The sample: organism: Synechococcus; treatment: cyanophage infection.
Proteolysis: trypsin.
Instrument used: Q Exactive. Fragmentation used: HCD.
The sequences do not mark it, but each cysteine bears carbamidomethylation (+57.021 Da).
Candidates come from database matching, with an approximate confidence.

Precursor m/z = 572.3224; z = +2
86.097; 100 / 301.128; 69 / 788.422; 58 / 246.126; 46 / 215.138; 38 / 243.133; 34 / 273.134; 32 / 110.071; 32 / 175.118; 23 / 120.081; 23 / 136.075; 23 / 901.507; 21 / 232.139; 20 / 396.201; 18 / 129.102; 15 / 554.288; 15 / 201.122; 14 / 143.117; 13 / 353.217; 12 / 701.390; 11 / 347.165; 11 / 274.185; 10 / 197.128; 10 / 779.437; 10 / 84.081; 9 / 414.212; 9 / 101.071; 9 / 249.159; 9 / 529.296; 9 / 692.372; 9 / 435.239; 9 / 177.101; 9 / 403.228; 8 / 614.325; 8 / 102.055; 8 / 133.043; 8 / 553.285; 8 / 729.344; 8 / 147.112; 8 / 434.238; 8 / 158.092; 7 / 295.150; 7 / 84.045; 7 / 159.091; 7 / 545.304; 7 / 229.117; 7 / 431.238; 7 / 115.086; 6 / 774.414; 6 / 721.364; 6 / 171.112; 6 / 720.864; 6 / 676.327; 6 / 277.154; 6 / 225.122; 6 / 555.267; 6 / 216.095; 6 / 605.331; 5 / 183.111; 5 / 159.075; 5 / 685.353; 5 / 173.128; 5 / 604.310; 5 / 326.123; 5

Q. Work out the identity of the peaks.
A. y1 (175.118), y2 (274.185), y3 (403.228), y6 (701.390), y7 (788.422), y8 (901.507), b2 (243.133), y1-17 (158.092), b2-18 (225.122), a1 (102.055), a2 (215.138), immonium E-18 (84.045), immonium L/I (86.097), immonium Q (101.071)

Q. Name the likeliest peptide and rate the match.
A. {"ELISQGLEVR": 0.99}